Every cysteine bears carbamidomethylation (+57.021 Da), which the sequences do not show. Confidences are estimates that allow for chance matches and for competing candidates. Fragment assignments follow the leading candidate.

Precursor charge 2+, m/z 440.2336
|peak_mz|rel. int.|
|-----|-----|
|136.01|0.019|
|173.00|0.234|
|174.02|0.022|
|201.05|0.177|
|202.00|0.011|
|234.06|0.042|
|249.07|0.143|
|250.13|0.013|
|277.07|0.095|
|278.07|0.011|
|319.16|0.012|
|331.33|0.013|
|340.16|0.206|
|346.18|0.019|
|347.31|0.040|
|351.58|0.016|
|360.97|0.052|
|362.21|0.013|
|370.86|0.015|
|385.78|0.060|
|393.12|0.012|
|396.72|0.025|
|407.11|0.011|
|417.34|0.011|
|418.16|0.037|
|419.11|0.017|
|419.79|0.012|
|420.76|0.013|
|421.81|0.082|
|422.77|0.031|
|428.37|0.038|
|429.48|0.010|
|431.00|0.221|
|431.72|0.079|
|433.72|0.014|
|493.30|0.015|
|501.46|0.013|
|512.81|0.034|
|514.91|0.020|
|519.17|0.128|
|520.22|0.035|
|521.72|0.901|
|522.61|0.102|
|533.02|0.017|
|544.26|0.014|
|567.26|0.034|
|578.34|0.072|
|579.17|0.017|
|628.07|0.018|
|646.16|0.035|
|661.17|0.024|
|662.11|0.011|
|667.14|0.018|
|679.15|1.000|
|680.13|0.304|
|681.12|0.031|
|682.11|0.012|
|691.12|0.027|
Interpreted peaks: 234.06 -> y2, 418.16 -> y4, 519.17 -> y5, 679.15 -> y6, 340.16 -> y6 2+, 396.72 -> y7 2+, 201.05 -> b2, 360.97 -> b3, 646.16 -> b6, 661.17 -> y6-H2O, 173.00 -> a2, 431.00 -> precursor-H2O 2+, 520.22 -> y5 13C, 662.11 -> y6-H2O 13C, 680.13 -> y6 13C
Best match: SLCTAISK
Confidence: 99%
Chemical formula: C36H66N10O13S
Share of listed intensity explained: 54%
Backbone bonds with an ion: 5 of 7
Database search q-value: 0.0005
Protein match: Malate dehydrogenase (KP509_16G039200, A0A8T2SYX5)
Residues: 117-124
Precursor neutral mass: 878.453 Da
Residues the ladder does not order: A5-I6, S7-K8

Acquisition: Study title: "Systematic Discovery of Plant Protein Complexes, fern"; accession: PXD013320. Sample: Ceratopteris richardii. Proteins were digested with trypsin. MS used: Orbitrap Fusion. The fragment scans are low resolution (about ±0.5 m/z).